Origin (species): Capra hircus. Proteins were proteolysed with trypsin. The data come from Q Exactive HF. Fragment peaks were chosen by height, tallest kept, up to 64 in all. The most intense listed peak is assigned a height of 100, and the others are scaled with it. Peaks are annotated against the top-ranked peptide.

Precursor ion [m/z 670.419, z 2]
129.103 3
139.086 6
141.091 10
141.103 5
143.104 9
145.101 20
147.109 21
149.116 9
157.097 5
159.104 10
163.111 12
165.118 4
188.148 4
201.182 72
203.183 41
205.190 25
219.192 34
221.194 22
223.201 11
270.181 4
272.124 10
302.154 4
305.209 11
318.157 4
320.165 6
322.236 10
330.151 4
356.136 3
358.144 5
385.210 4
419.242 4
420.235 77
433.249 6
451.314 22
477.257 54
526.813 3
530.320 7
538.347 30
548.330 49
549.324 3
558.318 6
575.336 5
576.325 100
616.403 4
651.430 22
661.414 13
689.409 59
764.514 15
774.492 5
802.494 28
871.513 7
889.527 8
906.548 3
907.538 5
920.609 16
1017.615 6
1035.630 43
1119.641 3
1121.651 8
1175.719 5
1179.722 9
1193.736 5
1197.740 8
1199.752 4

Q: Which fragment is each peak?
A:
| m/z | ion |
|---|---|
| 451.314 | y1 |
| 538.347 | y2 |
| 651.430 | y3 |
| 764.514 | y4 |
| 920.609 | y6 |
| 420.235 | b1 |
| 477.257 | b2 |
| 576.325 | b3 |
| 689.409 | b4 |
| 802.494 | b5 |
| 889.527 | b6 |
| 558.318 | b3-H2O |
| 871.513 | b6-H2O |
| 548.330 | a3 |
| 774.492 | a5 |
| 661.414 | prec-H2O++ |
| 129.103 | int. GV-CO |
| 157.097 | int. GV |
| 270.181 | int. GVI |
| 305.209 | whole tag |

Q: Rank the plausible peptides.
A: (itraq8)-N(deam)GVILSK(itraq8)
Conf.: 99%
Next best: -